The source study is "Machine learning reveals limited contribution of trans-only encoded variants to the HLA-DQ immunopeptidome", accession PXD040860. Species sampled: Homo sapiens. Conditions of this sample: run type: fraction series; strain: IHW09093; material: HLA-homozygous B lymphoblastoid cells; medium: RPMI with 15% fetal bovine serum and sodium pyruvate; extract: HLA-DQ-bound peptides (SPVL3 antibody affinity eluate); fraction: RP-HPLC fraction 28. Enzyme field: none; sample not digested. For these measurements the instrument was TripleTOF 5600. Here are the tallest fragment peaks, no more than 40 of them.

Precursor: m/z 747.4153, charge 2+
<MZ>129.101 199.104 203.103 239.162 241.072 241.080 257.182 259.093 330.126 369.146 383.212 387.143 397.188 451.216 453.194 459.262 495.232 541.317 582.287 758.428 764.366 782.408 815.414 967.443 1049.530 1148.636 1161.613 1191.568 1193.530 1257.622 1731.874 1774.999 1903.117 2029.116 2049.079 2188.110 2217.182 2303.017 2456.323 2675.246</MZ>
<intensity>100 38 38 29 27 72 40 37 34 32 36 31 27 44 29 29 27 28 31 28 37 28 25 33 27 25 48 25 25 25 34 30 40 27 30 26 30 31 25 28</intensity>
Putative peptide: EEARPAKRPVFPP, highly likely
Mods: none | Elemental formula: C68H108N20O18 | Calculated mass: 1492.8150 Da | Bond coverage: 4 of 12 | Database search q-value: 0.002 | Protein match: RNA-binding protein PNO1 (PNO1, Q9NRX1) | Position in protein: 50-62 | Species: Homo sapiens | Precursor neutral mass: 1492.816 Da | Residues whose order the peaks leave open: R4-K7, R8-P9, V10-P13
Peak annotations: y4 (459.262); b2 (259.093); b3 (330.126); b7 (782.408); b2-H2O (241.080); b7-NH3++ (383.212)